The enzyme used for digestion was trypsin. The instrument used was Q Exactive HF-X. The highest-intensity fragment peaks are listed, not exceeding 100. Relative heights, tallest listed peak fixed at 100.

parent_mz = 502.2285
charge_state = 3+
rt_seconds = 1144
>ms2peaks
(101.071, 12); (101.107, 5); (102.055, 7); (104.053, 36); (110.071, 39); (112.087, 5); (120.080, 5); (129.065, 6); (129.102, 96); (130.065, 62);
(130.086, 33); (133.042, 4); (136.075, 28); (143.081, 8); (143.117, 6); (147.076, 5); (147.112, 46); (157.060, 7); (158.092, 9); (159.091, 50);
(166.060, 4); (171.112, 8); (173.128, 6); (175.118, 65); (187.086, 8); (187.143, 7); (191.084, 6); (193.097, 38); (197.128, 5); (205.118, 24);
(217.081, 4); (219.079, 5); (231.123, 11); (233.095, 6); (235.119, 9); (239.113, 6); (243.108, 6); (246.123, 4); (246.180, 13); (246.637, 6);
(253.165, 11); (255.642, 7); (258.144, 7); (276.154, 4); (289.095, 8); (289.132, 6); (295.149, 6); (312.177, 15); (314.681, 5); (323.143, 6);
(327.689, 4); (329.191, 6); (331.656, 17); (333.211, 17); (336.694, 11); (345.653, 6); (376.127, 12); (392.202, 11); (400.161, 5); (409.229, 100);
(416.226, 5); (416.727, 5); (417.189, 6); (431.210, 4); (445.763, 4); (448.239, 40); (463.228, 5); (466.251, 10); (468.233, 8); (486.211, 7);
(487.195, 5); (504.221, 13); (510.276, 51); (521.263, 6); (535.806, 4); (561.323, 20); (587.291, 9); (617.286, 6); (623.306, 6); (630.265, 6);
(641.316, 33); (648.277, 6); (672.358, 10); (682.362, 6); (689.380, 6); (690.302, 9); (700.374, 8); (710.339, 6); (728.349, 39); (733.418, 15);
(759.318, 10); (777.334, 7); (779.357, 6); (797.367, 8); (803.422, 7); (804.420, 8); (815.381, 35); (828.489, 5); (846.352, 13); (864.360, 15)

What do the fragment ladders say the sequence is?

Precursor m/z 502.2285, charge 3+, neutral mass 1503.664 Da.

We read the y series from the C-terminus, starting from water plus a proton (19.018):
y1 175.118: +156.100 = R
y2 312.177: +137.059 = H
y3 409.229: +97.052 = P
y4 510.276: +101.047 = T
y5 641.316: +131.040 = M
y6 728.349: +87.033 = S
y7 815.381: +87.032 = S
End of the y ladder to MH+: 689.29 = an unassigned stretch

b ions: N-terminus first, starting mass one proton (1.007):
b2 289.132: +288.125 = a gap that could be C(+57.02) + K
b3 417.189: +128.057 = Q
b4 504.221: +87.032 = S
b5 690.302: +186.081 = W
b6 777.334: +87.032 = S
b7 864.360: +87.026 = S

The steps fix [gap 288.125]QSWSSMTPHR, where a mass stands for residues that they leave open.

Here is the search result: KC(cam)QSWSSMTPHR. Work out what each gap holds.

288.125 Da is KC(cam), whose residues add up to 288.126.
Total: 1503.671 Da calculated, 1503.664 Da from the precursor.

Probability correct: 99%
Ions assigned:
409.229  y3+
175.118  y1+
510.276  y4+
159.091  W immonium
728.349  y6+
110.071  H immonium
104.053  M immonium
815.381  y7+
641.316  y5+
205.118  y3++
864.360  b7+
312.177  y2+
504.221  b4+
846.352  b7-H2O+
376.127  C(cam)QS internal
101.071  Q immonium
392.202  y3-NH3+
759.318  b6-H2O+
690.302  b5+
158.092  y1-NH3+
235.119  PH internal
797.367  y7-H2O+
289.095  C(cam)Q internal
486.211  b4-H2O+
777.334  b6+
255.642  y4++
295.149  y2-NH3+
246.637  y4-H2O++
191.084  SM-CO internal
710.339  y6-H2O+
417.189  b3+
345.653  b5++
289.132  b2+
233.095  MT internal
623.306  y5-H2O+
400.161  b3-NH3+
219.079  SM internal
487.195  b4-NH3+
101.107  a1+
112.087  R-NH3 immonium
133.042  C(cam) immonium
Likely co-fragmented peptide: GYKHTLNQIDSVK, 3+, precursor 501.60. Ions: y1+ 147.112, y2+ 246.180, y3+ 333.211, y4+ 448.239, y5+ 561.323, b5+ 587.291, y6+ 689.380, b6+ 700.374, y7+ 803.422